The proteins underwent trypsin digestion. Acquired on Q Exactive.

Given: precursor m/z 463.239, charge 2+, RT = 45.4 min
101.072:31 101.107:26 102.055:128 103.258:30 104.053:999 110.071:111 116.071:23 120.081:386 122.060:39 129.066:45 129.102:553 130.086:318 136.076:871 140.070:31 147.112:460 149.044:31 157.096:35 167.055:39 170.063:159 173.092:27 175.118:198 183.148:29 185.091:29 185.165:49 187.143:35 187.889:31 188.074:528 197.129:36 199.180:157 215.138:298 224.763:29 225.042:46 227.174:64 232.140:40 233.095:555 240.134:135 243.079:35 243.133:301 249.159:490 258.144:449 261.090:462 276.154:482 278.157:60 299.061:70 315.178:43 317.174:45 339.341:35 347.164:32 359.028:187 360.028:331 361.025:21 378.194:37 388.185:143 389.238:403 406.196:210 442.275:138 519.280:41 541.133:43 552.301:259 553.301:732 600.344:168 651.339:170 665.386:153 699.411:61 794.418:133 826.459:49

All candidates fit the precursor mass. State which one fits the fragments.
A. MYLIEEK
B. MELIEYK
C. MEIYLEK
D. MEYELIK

The answer is C.

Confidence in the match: firm
Peak identities:
101.107 Imm-K
102.055 Imm-E
104.053 Imm-M
129.102 y1-18
130.086 y1-17
136.076 Imm-Y
147.112 y1
215.138 int EI-28
233.095 a2
243.079 b2-18
243.133 int EI
258.144 y2-18
261.090 b2
276.154 y2
388.185 int EIY-18
389.238 y3
406.196 int EIY
519.280 int EIYL
552.301 y4
665.386 y5
794.418 y6